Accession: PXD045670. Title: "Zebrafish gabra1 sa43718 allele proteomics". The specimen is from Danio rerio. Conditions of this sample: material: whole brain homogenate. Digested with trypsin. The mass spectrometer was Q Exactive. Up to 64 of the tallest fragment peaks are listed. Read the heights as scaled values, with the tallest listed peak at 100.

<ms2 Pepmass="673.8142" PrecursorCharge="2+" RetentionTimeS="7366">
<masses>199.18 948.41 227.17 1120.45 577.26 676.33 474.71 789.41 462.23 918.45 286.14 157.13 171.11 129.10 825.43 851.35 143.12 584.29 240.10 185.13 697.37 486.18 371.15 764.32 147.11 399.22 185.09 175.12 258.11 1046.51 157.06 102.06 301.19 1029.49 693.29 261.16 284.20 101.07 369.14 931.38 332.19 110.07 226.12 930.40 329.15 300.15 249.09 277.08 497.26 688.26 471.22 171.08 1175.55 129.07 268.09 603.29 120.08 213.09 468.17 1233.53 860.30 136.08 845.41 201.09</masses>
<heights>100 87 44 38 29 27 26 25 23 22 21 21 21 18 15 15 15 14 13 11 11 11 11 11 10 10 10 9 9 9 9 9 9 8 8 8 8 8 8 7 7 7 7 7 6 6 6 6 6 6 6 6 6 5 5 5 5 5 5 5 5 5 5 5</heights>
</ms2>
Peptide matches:
* ILGDPSADDMANK: very high
Chemical formula: C55H91N15O22S | Theoretical neutral mass: 1345.6184 Da | Matched intensity: 56% | Bond coverage: 10 of 12 | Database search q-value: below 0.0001 | Organism: Danio rerio
Fragment annotation:
m/z 129.10: y1-H2O
m/z 143.12: int LG-CO
m/z 147.11: y1
m/z 171.11: int LG
m/z 185.09: int PS
m/z 199.18: a2
m/z 213.09: int DP
m/z 227.17: b2
m/z 261.16: y2
m/z 284.20: b3
m/z 286.14: int LGD
m/z 332.19: y3
m/z 371.15: int DPSA
m/z 399.22: b4
m/z 474.71: y9++
m/z 486.18: int PSADD
m/z 693.29: y6
m/z 764.32: y7
m/z 851.35: y8
m/z 930.40: y9-H2O
m/z 931.38: y9-NH3
m/z 948.41: y9
m/z 1120.45: y11
m/z 1233.53: y12
Probably co-isolated: M(ox)EGDLNEM(ox)EIQLSHANR (3+, m/z 673.64): y1 175.12, b2 277.08, y4 497.26, y5 584.29, y6 697.37, y7 825.43